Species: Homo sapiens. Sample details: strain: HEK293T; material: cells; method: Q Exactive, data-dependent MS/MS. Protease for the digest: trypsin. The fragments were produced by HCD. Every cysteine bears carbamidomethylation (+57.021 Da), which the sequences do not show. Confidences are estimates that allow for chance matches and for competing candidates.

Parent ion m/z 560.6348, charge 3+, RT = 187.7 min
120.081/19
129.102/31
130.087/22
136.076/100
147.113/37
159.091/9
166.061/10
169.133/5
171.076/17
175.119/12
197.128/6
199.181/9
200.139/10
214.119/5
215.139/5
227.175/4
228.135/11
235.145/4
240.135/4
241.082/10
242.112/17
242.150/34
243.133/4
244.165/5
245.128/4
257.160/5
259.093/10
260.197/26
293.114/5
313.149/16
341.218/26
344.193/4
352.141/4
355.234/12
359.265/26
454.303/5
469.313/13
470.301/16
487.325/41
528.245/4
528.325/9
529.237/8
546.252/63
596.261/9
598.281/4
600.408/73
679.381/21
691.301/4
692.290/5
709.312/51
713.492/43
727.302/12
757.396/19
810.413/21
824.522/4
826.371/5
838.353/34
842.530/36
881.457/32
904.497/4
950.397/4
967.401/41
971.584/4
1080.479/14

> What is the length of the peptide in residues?
Residue count: 14.

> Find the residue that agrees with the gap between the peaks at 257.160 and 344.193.
The interval measures 87.033 and matches serine (S), residue mass 87.032.

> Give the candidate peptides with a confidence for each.
KQSSDYEELIQVLK
Reliability: secure
Alternatives: nothing close

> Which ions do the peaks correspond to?
120.08 (b2-H2O^2) | 129.10 (y1-H2O) | 130.09 (y1-NH3) | 136.08 (imm(Y)) | 147.11 (y1) | 199.18 (int. LI-CO) | 200.14 (int. QV-CO) | 215.14 (int. EL-CO) | 227.18 (int. LI) | 228.14 (int. QV) | 240.14 (b2-NH3) | 241.08 (int. EE-H2O) | 242.15 (int. IQ) | 243.13 (int. EL) | 244.17 (y4^2) | 257.16 (b2) | 259.09 (int. EE) | 260.20 (y2) | 293.11 (int. YE) | 341.22 (int. IQV) | 344.19 (b3) | 355.23 (int. LIQ) | 359.27 (y3) | 454.30 (int. LIQV) | 469.31 (y4-H2O) | 470.30 (y4-NH3) | 487.33 (y4) | 528.25 (b5-H2O) | 546.25 (b5) | 600.41 (y5) | 691.30 (b6-H2O) | 692.29 (b6-NH3) | 709.31 (b6) | 713.49 (y6) | 824.52 (y7-H2O) | 838.35 (b7) | 842.53 (y7) | 967.40 (b8) | 971.58 (y8) | 1080.48 (b9)